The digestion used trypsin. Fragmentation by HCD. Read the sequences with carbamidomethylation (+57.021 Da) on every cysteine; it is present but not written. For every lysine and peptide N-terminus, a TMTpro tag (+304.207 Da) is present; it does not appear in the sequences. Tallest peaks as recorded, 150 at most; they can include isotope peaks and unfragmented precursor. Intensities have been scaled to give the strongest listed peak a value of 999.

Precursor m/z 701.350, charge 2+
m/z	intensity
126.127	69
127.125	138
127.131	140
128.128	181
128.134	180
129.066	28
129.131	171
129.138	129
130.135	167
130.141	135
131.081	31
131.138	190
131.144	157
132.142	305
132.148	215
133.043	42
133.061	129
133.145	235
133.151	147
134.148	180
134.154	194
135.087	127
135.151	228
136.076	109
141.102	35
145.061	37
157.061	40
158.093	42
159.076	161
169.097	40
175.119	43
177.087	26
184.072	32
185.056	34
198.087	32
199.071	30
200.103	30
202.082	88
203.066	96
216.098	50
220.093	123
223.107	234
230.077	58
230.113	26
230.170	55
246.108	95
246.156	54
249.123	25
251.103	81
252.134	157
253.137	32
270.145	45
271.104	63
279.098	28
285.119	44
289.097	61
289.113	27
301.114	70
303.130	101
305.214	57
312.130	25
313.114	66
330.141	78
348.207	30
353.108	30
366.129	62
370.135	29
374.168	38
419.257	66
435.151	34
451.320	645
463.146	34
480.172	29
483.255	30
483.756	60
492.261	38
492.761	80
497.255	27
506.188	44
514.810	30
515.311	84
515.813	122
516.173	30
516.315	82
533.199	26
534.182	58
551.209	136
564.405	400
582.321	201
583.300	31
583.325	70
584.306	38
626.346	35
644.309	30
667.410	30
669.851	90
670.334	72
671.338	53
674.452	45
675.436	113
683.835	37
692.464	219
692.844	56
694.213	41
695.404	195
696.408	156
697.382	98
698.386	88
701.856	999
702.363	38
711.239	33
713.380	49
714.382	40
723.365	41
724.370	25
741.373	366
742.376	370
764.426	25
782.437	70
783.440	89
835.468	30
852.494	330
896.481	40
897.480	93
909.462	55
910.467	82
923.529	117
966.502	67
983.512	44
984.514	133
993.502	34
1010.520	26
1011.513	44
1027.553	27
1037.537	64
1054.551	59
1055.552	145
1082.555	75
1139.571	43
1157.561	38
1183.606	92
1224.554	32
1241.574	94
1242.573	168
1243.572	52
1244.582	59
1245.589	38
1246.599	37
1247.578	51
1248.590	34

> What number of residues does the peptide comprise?
10 amino acid residues.

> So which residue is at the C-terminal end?
Residue: asparagine (N).

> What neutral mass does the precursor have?
M = (m/z − 1.00728) × 2 = 1400.685 Da.

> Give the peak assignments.
220.093 is y2 +SN, 419.257 is b1 +N, 582.321 is b2 +Y, 695.404 is b3 +I, 782.437 is b4 +S, 896.481 is b5 +N, 983.512 is b6 +S, 1054.551 is b7 +A, 202.082 is y2-H2O, 203.066 is y2-NH3, 330.141 is y3-H2O, 764.426 is b4-H2O, 667.410 is a3, 692.844 is precursor-NH3++, 136.076 is immonium Y, 305.214 is cleaved tag, 126.127 is reporter ion, 127.125 is reporter ion, 127.131 is reporter ion, 128.128 is reporter ion, 128.134 is reporter ion, 129.131 is reporter ion, 129.138 is reporter ion, 130.135 is reporter ion, 130.141 is reporter ion, 131.138 is reporter ion, 131.144 is reporter ion, 132.142 is reporter ion, 132.148 is reporter ion, 133.145 is reporter ion, 133.151 is reporter ion, 134.148 is reporter ion, 134.154 is reporter ion, 135.151 is reporter ion, 583.325 is b2 isotope, 696.408 is b3 isotope

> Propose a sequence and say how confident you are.
NYISNSAQSN 99%